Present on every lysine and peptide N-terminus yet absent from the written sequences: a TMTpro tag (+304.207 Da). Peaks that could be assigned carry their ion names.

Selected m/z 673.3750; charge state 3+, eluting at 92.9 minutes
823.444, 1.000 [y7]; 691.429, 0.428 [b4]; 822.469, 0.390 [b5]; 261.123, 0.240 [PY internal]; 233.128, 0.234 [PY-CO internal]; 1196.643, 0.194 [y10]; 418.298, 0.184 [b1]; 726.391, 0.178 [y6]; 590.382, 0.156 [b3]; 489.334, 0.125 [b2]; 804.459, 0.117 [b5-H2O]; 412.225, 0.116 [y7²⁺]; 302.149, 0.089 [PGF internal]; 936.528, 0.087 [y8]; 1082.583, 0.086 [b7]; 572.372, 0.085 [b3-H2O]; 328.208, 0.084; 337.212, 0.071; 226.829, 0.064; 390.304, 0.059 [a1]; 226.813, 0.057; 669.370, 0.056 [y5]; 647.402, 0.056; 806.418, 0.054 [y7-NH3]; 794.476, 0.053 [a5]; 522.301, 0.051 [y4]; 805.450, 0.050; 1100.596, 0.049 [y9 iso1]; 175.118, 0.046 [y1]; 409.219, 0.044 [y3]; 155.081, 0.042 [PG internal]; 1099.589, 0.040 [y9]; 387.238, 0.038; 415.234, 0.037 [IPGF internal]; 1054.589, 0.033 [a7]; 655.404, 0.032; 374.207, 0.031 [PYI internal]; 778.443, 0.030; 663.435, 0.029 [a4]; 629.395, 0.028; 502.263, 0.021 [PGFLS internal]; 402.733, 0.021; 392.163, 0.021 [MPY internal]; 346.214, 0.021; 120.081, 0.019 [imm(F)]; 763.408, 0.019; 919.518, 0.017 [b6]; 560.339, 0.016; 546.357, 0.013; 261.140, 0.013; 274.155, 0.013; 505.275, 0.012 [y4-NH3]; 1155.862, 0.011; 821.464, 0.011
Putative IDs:
- IATTMPYIPGFLSFR (prob. 99%)
Modifications: only the fixed ones; Formula: C90[13C]7H149N19[15N]2O23S; Precursor error: +0.0 ppm; Matched intensity: 87%; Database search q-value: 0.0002; Observed mass: 2017.103 Da; Order not fixed by the main ion series: S13-F14

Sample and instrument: The protein sample was treated with trypsin for digestion. Acquisition instrument: Orbitrap Fusion Lumos.